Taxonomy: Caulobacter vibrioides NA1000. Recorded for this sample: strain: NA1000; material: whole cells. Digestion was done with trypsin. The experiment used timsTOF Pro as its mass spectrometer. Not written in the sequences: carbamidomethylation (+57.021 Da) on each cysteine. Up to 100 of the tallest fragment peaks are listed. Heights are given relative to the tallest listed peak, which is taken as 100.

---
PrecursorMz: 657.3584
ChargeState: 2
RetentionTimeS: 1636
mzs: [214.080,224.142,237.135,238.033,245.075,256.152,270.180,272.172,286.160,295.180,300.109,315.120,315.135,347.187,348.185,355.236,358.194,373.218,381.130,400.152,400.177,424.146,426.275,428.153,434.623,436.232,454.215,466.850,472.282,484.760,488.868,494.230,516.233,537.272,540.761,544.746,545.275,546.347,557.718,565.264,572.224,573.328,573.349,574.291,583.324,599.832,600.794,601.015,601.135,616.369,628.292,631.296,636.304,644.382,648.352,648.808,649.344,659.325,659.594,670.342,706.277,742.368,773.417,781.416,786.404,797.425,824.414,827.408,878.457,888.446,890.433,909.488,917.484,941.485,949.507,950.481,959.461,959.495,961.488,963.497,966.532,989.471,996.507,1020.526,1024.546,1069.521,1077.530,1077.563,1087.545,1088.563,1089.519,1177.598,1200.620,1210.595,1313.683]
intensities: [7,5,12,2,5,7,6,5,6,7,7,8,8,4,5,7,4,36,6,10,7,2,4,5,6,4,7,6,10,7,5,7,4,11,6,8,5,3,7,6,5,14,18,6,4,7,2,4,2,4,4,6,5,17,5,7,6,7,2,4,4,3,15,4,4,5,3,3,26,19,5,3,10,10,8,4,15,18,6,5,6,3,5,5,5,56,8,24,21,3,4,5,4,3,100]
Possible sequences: {"LLQADEATVTPR": "secure"}
PTMs: none; Calculated monoisotopic mass: 1312.6987 Da; Error: +2.7 ppm; Matched intensity: 31%; Bond coverage: 10 of 11; Source protein: Bleomycin resistance protein (CCNA_02988, A0A0H3CC16); Position in protein: 87-98; Order not fixed by the main ion series: P11-R12
Peak labels: 272.172 = y2; 355.236 = b3; 373.218 = y3; 426.275 = b4; 472.282 = y4; 573.328 = y5; 644.382 = y6; 648.352 = precursor-H2O++; 670.342 = b6; 773.417 = y7; 824.414 = b8-H2O; 888.446 = y8; 941.485 = b9; 959.495 = y9; 1024.546 = b10-H2O; 1069.521 = y10-H2O; 1087.545 = y10; 1200.620 = y11